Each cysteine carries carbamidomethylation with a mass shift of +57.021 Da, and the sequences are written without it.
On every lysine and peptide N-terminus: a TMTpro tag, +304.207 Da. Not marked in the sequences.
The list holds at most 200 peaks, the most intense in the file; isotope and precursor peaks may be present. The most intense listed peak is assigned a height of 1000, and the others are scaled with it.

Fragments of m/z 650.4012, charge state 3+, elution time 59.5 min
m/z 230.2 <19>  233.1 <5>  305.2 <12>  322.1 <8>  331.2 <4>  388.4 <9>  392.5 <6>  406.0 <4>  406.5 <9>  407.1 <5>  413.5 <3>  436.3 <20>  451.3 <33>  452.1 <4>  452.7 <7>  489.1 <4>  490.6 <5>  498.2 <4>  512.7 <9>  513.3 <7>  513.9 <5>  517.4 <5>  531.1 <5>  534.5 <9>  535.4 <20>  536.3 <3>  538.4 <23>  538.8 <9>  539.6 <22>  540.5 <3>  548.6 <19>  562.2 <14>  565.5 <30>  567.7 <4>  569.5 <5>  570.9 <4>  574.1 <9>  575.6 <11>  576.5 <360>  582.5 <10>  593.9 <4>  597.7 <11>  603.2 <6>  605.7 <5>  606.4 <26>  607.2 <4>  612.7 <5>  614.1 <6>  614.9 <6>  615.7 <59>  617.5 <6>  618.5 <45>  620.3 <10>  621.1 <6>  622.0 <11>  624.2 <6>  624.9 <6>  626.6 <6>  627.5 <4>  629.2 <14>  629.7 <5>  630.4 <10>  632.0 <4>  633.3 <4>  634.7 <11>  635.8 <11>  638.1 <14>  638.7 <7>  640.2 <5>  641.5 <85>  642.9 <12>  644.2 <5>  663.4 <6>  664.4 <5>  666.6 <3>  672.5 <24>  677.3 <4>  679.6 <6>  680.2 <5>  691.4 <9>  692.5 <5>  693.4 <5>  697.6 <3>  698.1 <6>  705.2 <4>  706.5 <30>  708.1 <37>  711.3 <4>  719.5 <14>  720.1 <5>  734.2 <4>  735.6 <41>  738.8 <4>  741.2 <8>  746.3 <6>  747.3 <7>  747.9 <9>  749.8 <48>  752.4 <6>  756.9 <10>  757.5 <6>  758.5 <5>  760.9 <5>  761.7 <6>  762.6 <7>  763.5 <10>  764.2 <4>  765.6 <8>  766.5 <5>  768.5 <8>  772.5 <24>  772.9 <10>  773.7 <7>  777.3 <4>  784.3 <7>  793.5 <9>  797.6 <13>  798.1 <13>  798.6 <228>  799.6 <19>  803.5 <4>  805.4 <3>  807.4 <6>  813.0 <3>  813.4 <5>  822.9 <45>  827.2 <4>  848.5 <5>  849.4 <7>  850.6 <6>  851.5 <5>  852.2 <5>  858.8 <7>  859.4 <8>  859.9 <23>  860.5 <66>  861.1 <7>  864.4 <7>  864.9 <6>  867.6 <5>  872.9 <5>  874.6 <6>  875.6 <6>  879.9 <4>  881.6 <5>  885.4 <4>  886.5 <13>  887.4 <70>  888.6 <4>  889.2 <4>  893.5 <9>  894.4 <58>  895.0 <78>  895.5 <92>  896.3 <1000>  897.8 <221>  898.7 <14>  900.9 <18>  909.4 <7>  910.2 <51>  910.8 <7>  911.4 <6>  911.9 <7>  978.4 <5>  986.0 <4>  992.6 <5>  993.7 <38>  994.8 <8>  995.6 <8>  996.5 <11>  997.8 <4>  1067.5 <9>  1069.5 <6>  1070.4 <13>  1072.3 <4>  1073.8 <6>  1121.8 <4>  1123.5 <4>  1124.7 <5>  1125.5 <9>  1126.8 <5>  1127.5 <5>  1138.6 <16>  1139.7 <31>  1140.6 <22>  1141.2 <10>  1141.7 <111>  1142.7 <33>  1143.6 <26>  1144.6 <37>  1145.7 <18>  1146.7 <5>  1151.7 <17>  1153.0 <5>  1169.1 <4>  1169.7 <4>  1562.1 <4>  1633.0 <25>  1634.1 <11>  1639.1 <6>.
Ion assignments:
| m/z | ion |
|---|---|
| 451.3 | y1 |
| 538.4 | y2 |
| 798.6 | y4 |
| 672.5 | y6^2+ |
| 708.1 | y7^2+ |
| 772.5 | y8^2+ |
| 606.4 | b3 |
| 576.5 | b5^2+ |
| 706.5 | b7^2+ |
| 452.1 | y1 M+1 |
| 799.6 | y4 M+1 |
Top hit: TEALKPYSK
Confidence in the match: secure
Next best: none found
Calculated monoisotopic mass: 1948.1815 Da | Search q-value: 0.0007 | Observed mass: 1948.182 Da

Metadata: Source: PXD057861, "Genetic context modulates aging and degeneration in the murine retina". The biological material was derived from Mus musculus. Digestion was done with trypsin. Measured on Orbitrap Eclipse (CID). Fragment m/z values are accurate only to about 0.5.